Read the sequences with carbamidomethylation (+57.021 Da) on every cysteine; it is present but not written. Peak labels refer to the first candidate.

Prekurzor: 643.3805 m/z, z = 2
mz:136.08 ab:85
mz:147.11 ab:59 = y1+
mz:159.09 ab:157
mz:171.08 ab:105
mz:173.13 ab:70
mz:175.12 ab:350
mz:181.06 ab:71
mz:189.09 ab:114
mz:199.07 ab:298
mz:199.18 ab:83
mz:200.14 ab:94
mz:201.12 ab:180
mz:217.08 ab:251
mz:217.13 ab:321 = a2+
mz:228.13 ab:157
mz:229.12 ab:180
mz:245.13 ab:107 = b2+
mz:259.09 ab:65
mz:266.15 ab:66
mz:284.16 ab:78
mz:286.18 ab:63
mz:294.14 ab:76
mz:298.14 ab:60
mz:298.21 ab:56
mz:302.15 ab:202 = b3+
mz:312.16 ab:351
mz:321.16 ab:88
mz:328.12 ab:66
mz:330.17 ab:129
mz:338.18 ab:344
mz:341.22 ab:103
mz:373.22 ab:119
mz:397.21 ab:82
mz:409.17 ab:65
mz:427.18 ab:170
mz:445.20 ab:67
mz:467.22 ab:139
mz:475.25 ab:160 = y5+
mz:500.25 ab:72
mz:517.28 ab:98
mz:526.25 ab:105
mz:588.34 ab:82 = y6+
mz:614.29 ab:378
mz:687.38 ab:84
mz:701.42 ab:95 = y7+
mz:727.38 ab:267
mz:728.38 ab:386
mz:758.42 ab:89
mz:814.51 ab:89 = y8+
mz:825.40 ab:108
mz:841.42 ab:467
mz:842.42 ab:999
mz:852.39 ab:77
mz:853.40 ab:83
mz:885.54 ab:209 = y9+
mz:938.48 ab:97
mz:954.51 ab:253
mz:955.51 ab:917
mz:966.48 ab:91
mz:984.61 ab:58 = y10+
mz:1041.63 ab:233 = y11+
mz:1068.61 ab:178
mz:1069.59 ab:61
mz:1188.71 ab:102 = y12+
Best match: PFGVALLIGGVDK
Match probability: 0.99
Next best: none
PTMs: none
Elemental formula: C61H100N14O16
Calculated mass: 1284.7442 Da
Precursor mass error: +1.8 ppm
Matched intensity: 16%
Cleavages seen: 9 of 12
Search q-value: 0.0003
Residues the ladder does not order: G9-D12

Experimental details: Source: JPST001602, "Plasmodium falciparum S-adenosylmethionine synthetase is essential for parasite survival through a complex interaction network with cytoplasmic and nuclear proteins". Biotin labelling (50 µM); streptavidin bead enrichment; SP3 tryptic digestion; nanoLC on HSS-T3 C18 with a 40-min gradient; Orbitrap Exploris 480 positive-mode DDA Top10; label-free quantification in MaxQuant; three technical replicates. Recorded for this sample: organism: Plasmodium falciparum; strain: NF54; extract: streptavidin pull-down of biotinylated proteins; method: nanoLC-MS/MS Orbitrap Exploris 480 DDA positive mode. The proteins had been digested by trypsin. Frag. method: HCD.